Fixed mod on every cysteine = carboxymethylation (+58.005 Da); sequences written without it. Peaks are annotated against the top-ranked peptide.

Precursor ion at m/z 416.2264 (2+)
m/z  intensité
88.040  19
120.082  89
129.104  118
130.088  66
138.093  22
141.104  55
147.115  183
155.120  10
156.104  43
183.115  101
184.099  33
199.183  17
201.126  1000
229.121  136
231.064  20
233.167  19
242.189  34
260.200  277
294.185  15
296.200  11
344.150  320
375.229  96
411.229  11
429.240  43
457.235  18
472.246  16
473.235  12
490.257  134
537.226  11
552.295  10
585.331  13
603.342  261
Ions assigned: 147.12 = y1, 260.20 = y2, 375.23 = y3, 490.26 = y4, 603.34 = y5, 229.12 = b2, 457.24 = b4, 129.10 = y1-H2O, 130.09 = y1-NH3, 242.19 = y2-H2O, 472.25 = y4-H2O, 473.24 = y4-NH3, 585.33 = y5-H2O, 88.04 = a1, 201.13 = a2, 429.24 = a4, 231.06 = DD internal, 344.15 = LDD internal
Interpretation: DLLDDLK
Match confidence: 85%
Modified residues: none
Elemental formula: C36H62N8O14
Precursor error: -0.4 ppm
Explained intensity: 86%
Backbone bonds with an ion: 5 of 6
Residues the ladder does not order: D1-L2

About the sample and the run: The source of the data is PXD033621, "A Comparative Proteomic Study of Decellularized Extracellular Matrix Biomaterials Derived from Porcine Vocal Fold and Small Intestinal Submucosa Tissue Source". Origin (species): Sus scrofa. The study compares the proteomes of decellularized extracellular matrix (dECM) biomaterials from two porcine tissue sources. Native vocal fold tissue, vocal fold dECM, and a commercial small intestinal submucosa dECM were each analysed in six runs. Conditions of this sample: material: small intestinal submucosa; treatment: decellularized (commercial). Proteolytic enzyme: trypsin. Source instrument: Orbitrap Fusion.